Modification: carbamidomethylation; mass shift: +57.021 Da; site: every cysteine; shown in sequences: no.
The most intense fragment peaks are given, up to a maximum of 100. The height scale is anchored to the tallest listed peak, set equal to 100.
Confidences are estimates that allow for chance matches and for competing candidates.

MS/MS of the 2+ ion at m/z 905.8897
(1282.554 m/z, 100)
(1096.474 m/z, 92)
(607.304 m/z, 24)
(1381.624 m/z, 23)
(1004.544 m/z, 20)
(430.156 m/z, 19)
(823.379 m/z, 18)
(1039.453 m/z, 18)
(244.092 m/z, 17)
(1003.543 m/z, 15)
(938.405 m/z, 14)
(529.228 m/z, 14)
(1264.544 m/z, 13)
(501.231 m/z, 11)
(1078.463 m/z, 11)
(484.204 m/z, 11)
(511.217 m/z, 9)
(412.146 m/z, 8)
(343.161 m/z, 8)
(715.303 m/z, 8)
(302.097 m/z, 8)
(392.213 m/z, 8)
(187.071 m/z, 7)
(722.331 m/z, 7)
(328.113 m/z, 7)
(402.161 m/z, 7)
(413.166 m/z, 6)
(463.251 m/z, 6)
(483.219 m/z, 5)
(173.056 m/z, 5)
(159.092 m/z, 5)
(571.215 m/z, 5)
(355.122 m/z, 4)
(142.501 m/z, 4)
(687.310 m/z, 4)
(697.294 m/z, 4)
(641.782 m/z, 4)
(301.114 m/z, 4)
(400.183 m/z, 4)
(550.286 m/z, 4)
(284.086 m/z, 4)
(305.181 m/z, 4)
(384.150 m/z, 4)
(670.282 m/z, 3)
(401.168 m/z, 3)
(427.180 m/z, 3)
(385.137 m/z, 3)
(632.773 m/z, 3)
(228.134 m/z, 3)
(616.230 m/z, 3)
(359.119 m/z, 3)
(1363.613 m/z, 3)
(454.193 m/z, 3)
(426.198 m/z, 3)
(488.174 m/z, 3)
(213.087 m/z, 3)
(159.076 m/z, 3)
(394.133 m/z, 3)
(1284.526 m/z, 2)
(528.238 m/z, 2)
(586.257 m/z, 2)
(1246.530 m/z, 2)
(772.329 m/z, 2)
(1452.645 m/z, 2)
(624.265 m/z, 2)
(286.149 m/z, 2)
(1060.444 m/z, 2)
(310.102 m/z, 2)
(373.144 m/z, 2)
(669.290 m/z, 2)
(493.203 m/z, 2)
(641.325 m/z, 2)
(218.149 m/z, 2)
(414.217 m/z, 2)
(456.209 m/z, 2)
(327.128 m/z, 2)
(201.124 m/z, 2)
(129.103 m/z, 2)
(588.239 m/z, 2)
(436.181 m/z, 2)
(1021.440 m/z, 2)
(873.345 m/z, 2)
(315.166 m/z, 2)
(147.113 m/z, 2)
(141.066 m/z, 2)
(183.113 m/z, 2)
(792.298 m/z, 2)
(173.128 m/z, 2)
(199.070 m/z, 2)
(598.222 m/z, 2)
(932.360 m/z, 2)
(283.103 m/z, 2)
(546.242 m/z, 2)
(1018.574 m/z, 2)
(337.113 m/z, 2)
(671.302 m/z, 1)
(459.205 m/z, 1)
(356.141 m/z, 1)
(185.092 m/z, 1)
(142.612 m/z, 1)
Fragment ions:
* 129.103 = y1-H2O
* 147.113 = y1
* 159.076 = a2
* 159.092 = immonium W
* 173.056 = int(DG)
* 187.071 = b2
* 201.124 = y2-NH3
* 218.149 = y2
* 228.134 = int(GAV)
* 244.092 = int(DGA)
* 284.086 = b3-H2O
* 302.097 = b3
* 305.181 = y3
* 343.161 = int(DGAV)
* 359.119 = b4
* 392.213 = y4
* 402.161 = a5
* 412.146 = b5-H2O
* 430.156 = b5
* 463.251 = y5
* 501.231 = a6
* 511.217 = b6-H2O
* 529.228 = b6
* 550.286 = y6
* 607.304 = y7
* 632.773 = y13-H2O++
* 641.782 = y13++
* 687.310 = a7
* 697.294 = b7-H2O
* 715.303 = b7
* 722.331 = y8
* 772.329 = b8
* 823.379 = y9
* 938.405 = y10
* 1021.440 = y11-H2O
* 1039.453 = y11
* 1078.463 = y12-H2O
* 1096.474 = y12
* 1264.544 = y13-H2O
* 1282.554 = y13
* 1363.613 = y14-H2O
* 1381.624 = y14
Proposed peptides:
* GEDGAVWGTDTDGSASSAK, 0.99
Modified residues: none | Calculated monoisotopic mass: 1809.7653 Da | Precursor error: -0.3 ppm | Bonds covered: 17 of 18 | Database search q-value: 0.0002 | Source protein: Putative lipoprotein (PBR_1093, D8E004) | Position in protein: 134-152 | Organism: Segatella baroniae

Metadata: The sample analysed here came from Segatella baroniae B14. Sample details: strain: B14; material: cells; medium: M2-B. Peptides were produced with trypsin as the protease. MS2 spectra: HCD, acquired on Q Exactive HF.